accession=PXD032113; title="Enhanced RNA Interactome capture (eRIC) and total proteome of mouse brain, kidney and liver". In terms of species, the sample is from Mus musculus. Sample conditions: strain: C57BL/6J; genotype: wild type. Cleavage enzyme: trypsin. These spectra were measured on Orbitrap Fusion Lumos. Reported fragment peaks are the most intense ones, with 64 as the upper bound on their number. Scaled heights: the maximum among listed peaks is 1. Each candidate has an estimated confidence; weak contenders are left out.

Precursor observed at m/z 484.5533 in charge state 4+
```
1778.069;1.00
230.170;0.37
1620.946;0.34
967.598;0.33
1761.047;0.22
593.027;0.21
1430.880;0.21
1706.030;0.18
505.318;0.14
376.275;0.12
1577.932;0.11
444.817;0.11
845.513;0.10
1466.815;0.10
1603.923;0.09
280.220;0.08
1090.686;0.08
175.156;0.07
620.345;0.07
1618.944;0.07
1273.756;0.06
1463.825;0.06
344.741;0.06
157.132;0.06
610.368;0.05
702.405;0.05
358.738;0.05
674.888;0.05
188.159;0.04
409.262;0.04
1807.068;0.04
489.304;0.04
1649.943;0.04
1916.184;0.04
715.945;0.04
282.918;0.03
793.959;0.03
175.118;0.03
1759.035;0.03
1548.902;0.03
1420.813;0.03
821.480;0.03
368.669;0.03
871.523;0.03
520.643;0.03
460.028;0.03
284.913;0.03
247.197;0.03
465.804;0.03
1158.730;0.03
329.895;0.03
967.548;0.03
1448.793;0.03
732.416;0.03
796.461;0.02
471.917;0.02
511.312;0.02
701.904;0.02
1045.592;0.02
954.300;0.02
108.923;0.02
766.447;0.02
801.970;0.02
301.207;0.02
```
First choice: (tmt)-K(tmt)EEIK(tmt)DEK(tmt) - 95%
Molecular formula: C75[13C]16H155N15[15N]4O25 | Precursor mass error: -1.0 ppm | Matched intensity: 25% | Bond coverage: 7 of 7 | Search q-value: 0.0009 | Source protein: Caldesmon 1 (Cald1, E9QA15) | Stretches of unproven order: none
Fragment annotation:
376.275 y1
505.318 y2
620.345 y3
489.304 y4++
1090.686 y5
610.368 y6++
674.888 y7++
358.738 b2++
845.513 b3
1430.880 b6
715.945 b6++
520.643 b7+++
230.170 tag ion